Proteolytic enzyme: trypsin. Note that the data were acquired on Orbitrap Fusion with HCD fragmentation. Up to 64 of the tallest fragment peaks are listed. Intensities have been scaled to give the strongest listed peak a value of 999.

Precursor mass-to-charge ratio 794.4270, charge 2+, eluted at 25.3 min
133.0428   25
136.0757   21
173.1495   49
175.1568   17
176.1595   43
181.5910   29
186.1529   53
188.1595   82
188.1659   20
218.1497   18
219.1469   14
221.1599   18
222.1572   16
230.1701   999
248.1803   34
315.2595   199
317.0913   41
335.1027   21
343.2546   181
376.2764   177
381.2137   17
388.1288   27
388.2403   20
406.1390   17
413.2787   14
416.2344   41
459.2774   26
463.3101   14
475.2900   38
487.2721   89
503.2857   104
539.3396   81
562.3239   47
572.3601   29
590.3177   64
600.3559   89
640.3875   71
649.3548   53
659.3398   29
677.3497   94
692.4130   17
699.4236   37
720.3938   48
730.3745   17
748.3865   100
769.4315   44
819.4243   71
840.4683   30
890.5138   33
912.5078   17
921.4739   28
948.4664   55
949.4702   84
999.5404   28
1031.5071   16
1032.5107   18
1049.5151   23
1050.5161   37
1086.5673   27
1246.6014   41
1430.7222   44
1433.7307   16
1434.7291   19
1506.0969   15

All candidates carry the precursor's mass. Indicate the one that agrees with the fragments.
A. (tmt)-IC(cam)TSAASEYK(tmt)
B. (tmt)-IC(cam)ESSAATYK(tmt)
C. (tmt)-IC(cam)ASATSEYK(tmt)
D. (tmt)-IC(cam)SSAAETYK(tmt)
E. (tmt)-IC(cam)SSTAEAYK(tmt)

Option D, (tmt)-IC(cam)SSAAETYK(tmt).

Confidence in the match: almost certain
Peak identities: 133.0428 -> imm(C(cam)), 136.0757 -> imm(Y), 230.1701 -> tag ion, 315.2595 -> a1, 317.0913 -> internal-C(cam)SS-H2O, 335.1027 -> internal-C(cam)SS, 343.2546 -> b1, 376.2764 -> y1, 406.1390 -> internal-C(cam)SSA, 475.2900 -> a2, 503.2857 -> b2, 539.3396 -> y2, 562.3239 -> a3, 590.3177 -> b3, 640.3875 -> y3, 649.3548 -> a4, 659.3398 -> b4-H2O, 677.3497 -> b4, 720.3938 -> a5, 730.3745 -> b5-H2O, 748.3865 -> b5, 769.4315 -> y4, 819.4243 -> b6, 840.4683 -> y5, 948.4664 -> b7, 1031.5071 -> b8-H2O, 1032.5107 -> b8-H2O iso1, 1049.5151 -> b8